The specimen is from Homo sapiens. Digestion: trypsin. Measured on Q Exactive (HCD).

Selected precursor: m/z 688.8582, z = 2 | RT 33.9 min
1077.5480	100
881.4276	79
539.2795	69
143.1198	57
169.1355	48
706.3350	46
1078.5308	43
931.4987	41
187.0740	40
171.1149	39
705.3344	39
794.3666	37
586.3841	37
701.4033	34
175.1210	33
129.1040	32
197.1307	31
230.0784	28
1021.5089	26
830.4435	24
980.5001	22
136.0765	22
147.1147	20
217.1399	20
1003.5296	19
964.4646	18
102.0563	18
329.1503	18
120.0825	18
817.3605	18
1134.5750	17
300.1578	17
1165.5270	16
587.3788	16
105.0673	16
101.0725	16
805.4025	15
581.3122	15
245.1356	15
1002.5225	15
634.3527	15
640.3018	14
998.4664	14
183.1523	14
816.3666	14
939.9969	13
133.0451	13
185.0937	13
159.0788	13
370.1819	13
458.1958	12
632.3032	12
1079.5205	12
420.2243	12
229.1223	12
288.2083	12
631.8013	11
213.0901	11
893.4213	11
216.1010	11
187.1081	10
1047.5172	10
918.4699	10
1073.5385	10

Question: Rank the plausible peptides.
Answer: DALPVSC[Carbamidomethyl]TISASR
P(correct): 99%

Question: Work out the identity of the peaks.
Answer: imm C(cam) 133.0451, a2 159.0788, y1 175.1210, b2 187.0740, b3 300.1578, y4 420.2243, y10^2+ 539.2795, y6 634.3527, y8 881.4276, y9 980.5001, y10 1077.5480

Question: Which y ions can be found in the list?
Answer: y1, y4, y6, y8, y9 and y10.

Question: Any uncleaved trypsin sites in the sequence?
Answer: Zero.